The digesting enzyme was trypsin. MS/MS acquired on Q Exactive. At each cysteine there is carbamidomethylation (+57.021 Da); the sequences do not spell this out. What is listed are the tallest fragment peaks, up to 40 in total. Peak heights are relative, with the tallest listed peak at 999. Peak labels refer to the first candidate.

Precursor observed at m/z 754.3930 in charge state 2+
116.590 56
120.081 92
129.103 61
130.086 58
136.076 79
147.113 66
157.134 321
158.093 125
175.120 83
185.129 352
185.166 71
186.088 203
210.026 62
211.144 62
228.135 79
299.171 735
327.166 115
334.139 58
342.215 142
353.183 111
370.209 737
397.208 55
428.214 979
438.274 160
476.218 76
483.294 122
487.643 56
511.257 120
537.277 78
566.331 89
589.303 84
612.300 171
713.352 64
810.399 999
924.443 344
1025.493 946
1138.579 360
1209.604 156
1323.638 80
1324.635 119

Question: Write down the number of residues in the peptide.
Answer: A total of 14 residues.

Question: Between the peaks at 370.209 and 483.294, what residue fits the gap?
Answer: The gap is 113.085, which matches leucine or isoleucine (L/I), residue mass 113.084.

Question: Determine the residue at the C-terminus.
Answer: K, that is, lysine.

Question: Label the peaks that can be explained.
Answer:
ion	m/z
y1-H2O	129.103
y1-NH3	130.086
imm. Y	136.076
y1	147.113
a2	157.134
internal NA-CO	158.093
b2	185.129
internal NA	186.088
internal LN	228.135
b3	299.171
a4	342.215
b4-NH3	353.183
b4	370.209
y3	397.208
b5	483.294
y4	511.257
b6-H2O	566.331
y5	612.300
y6	713.352
y7	810.399
y8	924.443
y9	1025.493
y10	1138.579
y11	1209.604

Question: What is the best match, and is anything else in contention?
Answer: ALNAITNPTTNSYK - high

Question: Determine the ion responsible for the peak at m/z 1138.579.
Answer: It is y10 at m/z 1138.579: the last 10 residues (ITNPTTNSYK), charge 1+.